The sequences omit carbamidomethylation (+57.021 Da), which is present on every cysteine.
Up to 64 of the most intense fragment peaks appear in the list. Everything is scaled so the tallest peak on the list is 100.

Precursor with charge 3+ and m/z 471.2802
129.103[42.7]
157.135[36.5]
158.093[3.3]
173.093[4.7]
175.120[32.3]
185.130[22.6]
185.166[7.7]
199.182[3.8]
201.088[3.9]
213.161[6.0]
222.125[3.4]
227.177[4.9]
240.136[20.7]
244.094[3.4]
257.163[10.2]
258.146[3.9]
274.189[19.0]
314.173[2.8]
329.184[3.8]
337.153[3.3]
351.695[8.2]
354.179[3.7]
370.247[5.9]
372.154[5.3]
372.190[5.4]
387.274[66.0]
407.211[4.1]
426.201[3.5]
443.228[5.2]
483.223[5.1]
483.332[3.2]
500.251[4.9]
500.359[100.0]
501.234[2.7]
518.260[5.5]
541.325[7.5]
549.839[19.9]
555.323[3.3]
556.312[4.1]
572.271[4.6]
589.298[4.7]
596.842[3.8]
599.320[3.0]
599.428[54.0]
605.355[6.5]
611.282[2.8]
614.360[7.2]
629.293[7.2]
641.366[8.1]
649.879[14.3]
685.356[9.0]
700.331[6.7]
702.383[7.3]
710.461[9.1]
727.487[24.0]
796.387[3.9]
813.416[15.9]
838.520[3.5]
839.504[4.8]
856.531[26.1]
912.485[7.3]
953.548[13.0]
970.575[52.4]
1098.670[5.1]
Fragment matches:
175.120  y1 +R
274.189  y2 +V
387.274  y3 +L
500.359  y4 +I
599.428  y5 +V
727.487  y6 +Q
856.531  y7 +E
970.575  y8 +N
1098.670  y9 +K
549.839  y9^2
614.360  y10^2 +E
649.879  y11^2 +A
185.130  b2 +LA
314.173  b3 +E
556.312  b5 +KN
685.356  b6 +E
813.416  b7 +Q
407.211  b7^2
912.485  b8 +V
158.093  y1-NH3
257.163  y2-NH3
370.247  y3-NH3
483.332  y4-NH3
710.461  y6-NH3
838.520  y7-H2O
839.504  y7-NH3
953.548  y8-NH3
541.325  y9-NH3^2
605.355  y10-H2O^2
641.366  y11-NH3^2
796.387  b7-NH3
157.135  a2
173.093  int(AE-CO)
185.166  int(VI-CO)
199.182  int(IL-CO)
201.088  int(AE)
213.161  int(VI)
227.177  int(IL)
240.136  int(EK-H2O)
244.094  int(NE)
258.146  int(EK)
329.184  int(AEK)
354.179  int(EKN-H2O)
372.154  int(NEQ)
372.190  int(EKN)
443.228  int(AEKN)
500.251  int(KNEQ)
501.234  int(EKNE)
Likeliest peptide: LAEKNEQVILVR - secure
PTMs: none; Monoisotopic mass: 1410.8195 Da; Error: -0.5 ppm; Matched intensity: 86%; Bonds covered: 11 of 11; Taxon: Kuenenia stuttgartiensis; Measured neutral mass: 1410.819 Da; Order not fixed by the main ion series: none

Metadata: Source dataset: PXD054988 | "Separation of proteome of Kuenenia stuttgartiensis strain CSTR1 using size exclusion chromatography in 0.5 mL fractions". Source species: Candidatus Kuenenia stuttgartensis. Recorded for this sample: run type: fraction series; strain: CSTR1; material: cell extract; extract: size exclusion fraction F3 (0.5 mL); fraction: F3. Proteins were proteolysed with trypsin. Instrument: Orbitrap Fusion, HCD.